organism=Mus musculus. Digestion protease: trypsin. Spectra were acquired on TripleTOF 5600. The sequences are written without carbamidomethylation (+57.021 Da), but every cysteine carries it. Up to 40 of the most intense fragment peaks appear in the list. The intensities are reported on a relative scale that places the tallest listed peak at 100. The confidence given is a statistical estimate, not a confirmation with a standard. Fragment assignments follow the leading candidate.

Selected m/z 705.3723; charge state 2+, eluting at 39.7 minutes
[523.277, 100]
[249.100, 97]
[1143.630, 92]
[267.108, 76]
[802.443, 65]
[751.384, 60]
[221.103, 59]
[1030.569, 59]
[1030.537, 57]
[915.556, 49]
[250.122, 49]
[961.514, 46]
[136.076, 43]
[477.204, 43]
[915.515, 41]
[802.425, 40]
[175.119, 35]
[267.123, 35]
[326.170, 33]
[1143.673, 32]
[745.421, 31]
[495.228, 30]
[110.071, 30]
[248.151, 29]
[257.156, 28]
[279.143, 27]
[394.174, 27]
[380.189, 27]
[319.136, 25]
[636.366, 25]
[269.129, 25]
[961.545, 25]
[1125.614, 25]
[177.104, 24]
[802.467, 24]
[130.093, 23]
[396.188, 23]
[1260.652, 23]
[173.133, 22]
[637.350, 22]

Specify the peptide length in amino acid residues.
Number of residues: 12.

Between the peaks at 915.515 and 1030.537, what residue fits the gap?
Observed difference: 115.022. Matching residue: aspartate (D). Residue mass: 115.027.

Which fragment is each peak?
y1+ +R = 175.119, y6+ = 745.421, y7+ +G = 802.443, y8+ +I = 915.515, y9+ +D = 1030.537, y10+ +L = 1143.630, b2+ +EH = 267.108, b3+ +L = 380.189, b4+ +D = 495.228, y10-H2O+ = 1125.614, b2-H2O+ = 249.100, b4-H2O+ = 477.204, Imm-H = 110.071

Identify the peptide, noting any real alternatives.
EHLDIGQTLVER, confident